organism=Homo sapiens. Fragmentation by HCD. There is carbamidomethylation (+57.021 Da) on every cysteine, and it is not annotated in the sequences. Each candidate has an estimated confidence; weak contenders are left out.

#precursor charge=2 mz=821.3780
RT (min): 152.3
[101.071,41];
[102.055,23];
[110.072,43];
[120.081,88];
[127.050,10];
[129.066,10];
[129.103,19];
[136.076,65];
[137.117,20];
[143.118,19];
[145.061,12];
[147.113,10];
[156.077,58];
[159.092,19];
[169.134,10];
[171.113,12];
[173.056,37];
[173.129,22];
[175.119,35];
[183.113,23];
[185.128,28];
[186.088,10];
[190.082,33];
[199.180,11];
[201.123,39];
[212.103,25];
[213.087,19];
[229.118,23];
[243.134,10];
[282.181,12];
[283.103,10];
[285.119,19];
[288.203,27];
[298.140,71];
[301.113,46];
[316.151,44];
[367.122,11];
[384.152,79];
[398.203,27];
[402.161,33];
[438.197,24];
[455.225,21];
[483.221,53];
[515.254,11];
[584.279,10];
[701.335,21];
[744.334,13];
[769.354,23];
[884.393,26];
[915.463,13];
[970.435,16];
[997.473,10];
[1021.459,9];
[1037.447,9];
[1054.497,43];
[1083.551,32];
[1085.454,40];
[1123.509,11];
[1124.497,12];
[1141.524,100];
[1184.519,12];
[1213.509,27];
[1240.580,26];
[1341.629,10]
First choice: N(deam)GQTVSGLDANWLEH (confidence 99%)
Chemical formula: C70H104N20O26
Calculated monoisotopic mass: 1640.7431 Da
Intensity explained: 54%
Bond coverage: 12 of 14
Observed mass: 1640.741 Da
Order not shown by the fragments: N1-G2, A10-N11
Interpreted peaks: y1 at 156.077, y2 at 285.119, y3 at 398.203, y4 at 584.279, y6 at 769.354, y7 at 884.393, y8 at 997.473, y9 at 1054.497, y10 at 1141.524, y11 at 1240.580, y12 at 1341.629, b2 at 173.056, b3 at 301.113, b4 at 402.161, y10-18 at 1123.509, y10-17 at 1124.497, b3-18 at 283.103, b4-18 at 384.152, b5-18 at 483.221, a2 at 145.061, internal GL-28 at 143.118, internal GL at 171.113, internal TV-28 at 173.129, internal TV-18 at 183.113, internal GQ at 186.088, internal TV at 201.123, internal LD at 229.118, internal LE at 243.134, imm Q at 101.071, imm E at 102.055, imm H at 110.072, imm W at 159.092